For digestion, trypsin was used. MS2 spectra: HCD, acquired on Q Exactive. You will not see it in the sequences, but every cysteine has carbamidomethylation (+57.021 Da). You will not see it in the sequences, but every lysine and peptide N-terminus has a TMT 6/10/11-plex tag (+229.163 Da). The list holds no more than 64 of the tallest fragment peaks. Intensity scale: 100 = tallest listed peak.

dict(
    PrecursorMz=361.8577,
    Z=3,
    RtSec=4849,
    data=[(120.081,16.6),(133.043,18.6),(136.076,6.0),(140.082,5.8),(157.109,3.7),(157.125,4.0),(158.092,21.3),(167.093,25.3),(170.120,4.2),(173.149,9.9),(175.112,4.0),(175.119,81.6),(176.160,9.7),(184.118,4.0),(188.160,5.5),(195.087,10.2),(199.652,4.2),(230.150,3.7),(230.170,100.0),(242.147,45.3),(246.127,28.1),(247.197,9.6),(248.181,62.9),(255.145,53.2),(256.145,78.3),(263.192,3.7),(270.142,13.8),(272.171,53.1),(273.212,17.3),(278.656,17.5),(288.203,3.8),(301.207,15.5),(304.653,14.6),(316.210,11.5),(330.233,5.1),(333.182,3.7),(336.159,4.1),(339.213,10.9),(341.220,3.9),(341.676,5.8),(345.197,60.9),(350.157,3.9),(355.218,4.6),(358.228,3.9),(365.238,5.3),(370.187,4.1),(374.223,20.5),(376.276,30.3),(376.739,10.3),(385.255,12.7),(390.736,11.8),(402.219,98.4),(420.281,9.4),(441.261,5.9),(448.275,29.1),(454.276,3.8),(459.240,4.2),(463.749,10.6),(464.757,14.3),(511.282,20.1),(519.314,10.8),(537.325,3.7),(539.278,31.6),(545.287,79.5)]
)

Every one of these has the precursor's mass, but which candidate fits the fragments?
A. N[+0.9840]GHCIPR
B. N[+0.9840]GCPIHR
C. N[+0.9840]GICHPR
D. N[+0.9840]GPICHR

N[+0.9840]GHCIPR, option A.

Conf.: 99%
Fragment ions:
m/z 133.043: C(cam) immonium
m/z 157.109: y1-18
m/z 158.092: y1-17
m/z 167.093: int(GH-28)
m/z 175.119: y1
m/z 195.087: int(GH)
m/z 230.170: whole tag
m/z 255.145: y2-17
m/z 270.142: b3^2+
m/z 272.171: y2
m/z 341.676: y5^2+
m/z 345.197: b1
m/z 350.157: b4^2+
m/z 370.187: y6^2+
m/z 374.223: a2
m/z 385.255: y3
m/z 402.219: b2
m/z 511.282: a3
m/z 539.278: b3
m/z 545.287: y4